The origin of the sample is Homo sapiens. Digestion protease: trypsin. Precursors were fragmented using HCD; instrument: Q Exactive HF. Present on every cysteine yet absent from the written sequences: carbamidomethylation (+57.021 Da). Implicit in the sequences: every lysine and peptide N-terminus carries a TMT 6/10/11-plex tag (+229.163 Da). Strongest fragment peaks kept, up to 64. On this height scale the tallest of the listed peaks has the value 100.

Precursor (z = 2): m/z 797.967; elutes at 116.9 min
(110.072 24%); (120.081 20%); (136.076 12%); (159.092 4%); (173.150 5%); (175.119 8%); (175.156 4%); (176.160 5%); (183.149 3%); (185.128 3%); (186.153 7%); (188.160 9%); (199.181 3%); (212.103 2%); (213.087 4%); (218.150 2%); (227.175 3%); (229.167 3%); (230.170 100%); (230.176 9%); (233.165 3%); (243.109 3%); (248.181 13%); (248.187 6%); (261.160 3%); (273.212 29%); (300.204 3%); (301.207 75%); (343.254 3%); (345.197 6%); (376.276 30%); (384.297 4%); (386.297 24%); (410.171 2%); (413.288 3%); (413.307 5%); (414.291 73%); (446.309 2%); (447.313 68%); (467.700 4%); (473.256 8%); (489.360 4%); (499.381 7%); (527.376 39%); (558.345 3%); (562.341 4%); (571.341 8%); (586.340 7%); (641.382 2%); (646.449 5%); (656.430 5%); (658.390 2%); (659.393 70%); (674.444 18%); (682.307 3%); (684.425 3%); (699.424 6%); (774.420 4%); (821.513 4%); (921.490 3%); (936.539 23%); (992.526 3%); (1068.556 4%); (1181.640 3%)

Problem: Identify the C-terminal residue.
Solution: That is lysine (K).

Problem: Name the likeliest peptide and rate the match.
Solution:
1. AIIFFDPDAK, 0.99

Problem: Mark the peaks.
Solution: 376.276 -> y1+; 447.313 -> y2+; 562.341 -> y3+; 659.393 -> y4+; 774.420 -> y5+; 921.490 -> y6+; 1068.556 -> y7+; 1181.640 -> y8+; 301.207 -> b1+; 414.291 -> b2+; 527.376 -> b3+; 674.444 -> b4+; 821.513 -> b5+; 936.539 -> b6+; 641.382 -> y4-H2O+; 656.430 -> b4-H2O+; 273.212 -> a1+; 386.297 -> a2+; 499.381 -> a3+; 646.449 -> a4+; 199.181 -> II-CO internal; 213.087 -> DP internal; 227.175 -> II internal; 233.165 -> IF-CO internal; 261.160 -> IF internal; 410.171 -> FFD internal; 120.081 -> F immonium; 230.170 -> tag ion